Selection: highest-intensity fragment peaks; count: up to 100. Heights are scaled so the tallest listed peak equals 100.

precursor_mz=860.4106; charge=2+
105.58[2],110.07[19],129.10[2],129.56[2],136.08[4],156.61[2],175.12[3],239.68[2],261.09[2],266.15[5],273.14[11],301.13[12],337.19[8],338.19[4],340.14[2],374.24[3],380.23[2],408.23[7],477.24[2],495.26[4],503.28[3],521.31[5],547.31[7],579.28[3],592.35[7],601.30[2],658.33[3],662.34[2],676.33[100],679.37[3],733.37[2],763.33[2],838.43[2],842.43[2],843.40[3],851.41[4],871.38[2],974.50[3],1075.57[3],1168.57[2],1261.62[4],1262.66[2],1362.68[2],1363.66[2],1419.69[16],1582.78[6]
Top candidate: HYGTGETIQADMLQR (confidence 99%)
Elemental formula: C72H114N22O25S
Calculated monoisotopic mass: 1718.8046 Da
Bonds covered: 10 of 14
Protein match: Mitochondrial intermediate peptidase (OCT1, P35999)
Precursor neutral mass: 1718.807 Da
Order not fixed by the main ion series: G5-E6, I8-Q9, M12-Q14
Ions assigned:
110.07 Imm-H
136.08 Imm-Y
175.12 y1
273.14 a2
301.13 b2
340.14 b3-H2O
547.31 y4
662.34 y5
733.37 y6
851.41 precursor-H2O^2+
974.50 y8
1075.57 y9
1261.62 y11
1362.68 y12
1419.69 y13
1582.78 y14

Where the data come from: The sample was taken from Saccharomyces cerevisiae. Conditions of this sample: material: mitochondria; genotype: wild type; method: Orbitrap Exploris 480, DDA positive mode. Enzymatic digestion was performed using trypsin. These are HCD spectra.